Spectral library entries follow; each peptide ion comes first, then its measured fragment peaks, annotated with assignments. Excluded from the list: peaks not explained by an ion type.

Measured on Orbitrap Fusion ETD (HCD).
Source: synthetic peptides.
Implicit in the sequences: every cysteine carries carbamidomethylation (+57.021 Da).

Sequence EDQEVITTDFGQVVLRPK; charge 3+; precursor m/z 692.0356
- 1360.756:135 y12+
- 1259.708:145 y11+
- 1158.664:155 y10+
- 1043.636:185 y9+
- 896.568:360 y8+
- 851.480:280 y15++
- 842.478:73 y15-H2O++
- 787.461:460 y14++ isotope
- 786.959:421 y14++
- 737.424:999 y13++
- 728.913:73 y13-NH3++
- 711.487:303 y6+
- 680.882:894 y12++
- 672.375:76 y12-NH3++
- 630.360:279 y11++
- 612.420:393 y5+
- 583.235:101 b5-H2O+
- 579.833:77 y10++
- 522.322:148 y9++
- 513.351:216 y4+
- 502.178:142 b4+
- 484.167:535 b4-H2O+
- 400.268:175 y3+
- 373.135:135 b3+
- 357.175:72 int QEV
- 355.124:538 b3-H2O+
- 318.128:85 int TTD
- 258.109:185 int QE
- 244.165:183 y2+
- 244.092:169 int DQ
- 227.066:247 b2-H2O+
- 215.139:85 int IT
- 120.081:112 Imm-F
- 101.071:167 Imm-Q
Reliability: secure